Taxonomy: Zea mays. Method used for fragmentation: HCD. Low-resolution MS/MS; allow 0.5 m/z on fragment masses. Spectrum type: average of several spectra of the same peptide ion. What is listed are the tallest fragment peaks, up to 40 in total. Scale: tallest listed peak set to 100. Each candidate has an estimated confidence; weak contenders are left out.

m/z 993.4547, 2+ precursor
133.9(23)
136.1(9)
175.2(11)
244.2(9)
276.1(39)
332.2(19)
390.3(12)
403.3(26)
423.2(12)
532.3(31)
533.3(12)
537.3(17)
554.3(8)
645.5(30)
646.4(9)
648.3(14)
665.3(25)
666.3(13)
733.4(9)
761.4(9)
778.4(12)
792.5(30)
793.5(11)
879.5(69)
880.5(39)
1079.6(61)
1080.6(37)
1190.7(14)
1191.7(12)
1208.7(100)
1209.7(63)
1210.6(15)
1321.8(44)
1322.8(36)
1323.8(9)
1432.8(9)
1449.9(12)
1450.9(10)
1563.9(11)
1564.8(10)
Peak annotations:
175.2	y1+
276.1	b2+
403.3	y3+
423.2	b3+
532.3	y4+
533.3	y4+ iso1
537.3	b4+
645.5	y5+
646.4	y5+ iso1
648.3	b5-NH3+
665.3	b5+
666.3	b5+ iso1
761.4	b6-NH3+
778.4	b6+
792.5	y6+
793.5	y6+ iso1
879.5	y7+
880.5	y7+ iso1
1079.6	y9+
1080.6	y9+ iso1
1190.7	y10-H2O+
1208.7	y10+
1209.7	y10+ iso1
1321.8	y11+
1322.8	y11+ iso1
1432.8	y12-NH3+
1449.9	y12+
1450.9	y12+ iso1
1563.9	y13+
1564.8	y13+ iso1
Best match: DC[Carbamidomethyl]FNQIESLSFLENNR
Assignment confidence: 99%
Could also be: nothing close
Modifications: carbamidomethylation on C2
Calculated mass: 1984.8949 Da
Explained intensity: 87%
Order not fixed by the main ion series: D1-C2, S8-L9